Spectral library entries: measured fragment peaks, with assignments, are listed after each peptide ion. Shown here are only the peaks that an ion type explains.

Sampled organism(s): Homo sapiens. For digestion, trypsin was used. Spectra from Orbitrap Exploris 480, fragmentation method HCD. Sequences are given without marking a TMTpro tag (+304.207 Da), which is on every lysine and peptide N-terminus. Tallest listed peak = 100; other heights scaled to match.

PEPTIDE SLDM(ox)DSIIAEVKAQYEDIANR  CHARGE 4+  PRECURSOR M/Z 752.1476
• 136.076: 38% imm. Y
• 175.119: 36% y1
• 185.129: 16% internal IA
• 201.087: 15% internal AE
• 201.124: 16% internal SI
• 263.070: 22% internal DM(ox)
• 305.215: 51% tag ion
• 392.246: 39% b1
• 473.283: 51% y4
• 505.331: 41% b2
• 588.310: 17% y5
• 620.357: 100% b3
• 717.354: 18% y6
• 732.459: 21% internal AEVK
• 767.395: 19% b4
• 880.415: 40% y7
• 882.418: 30% b5
• 905.455: 16% b6-64
• 905.986: 34% y13^2+
• 951.440: 47% b6-18
• 962.526: 18% y14^2+
• 969.452: 46% b6
• 1008.472: 17% y8
• 1079.512: 29% y9
• 1082.539: 25% b7
Posterior probability: 99%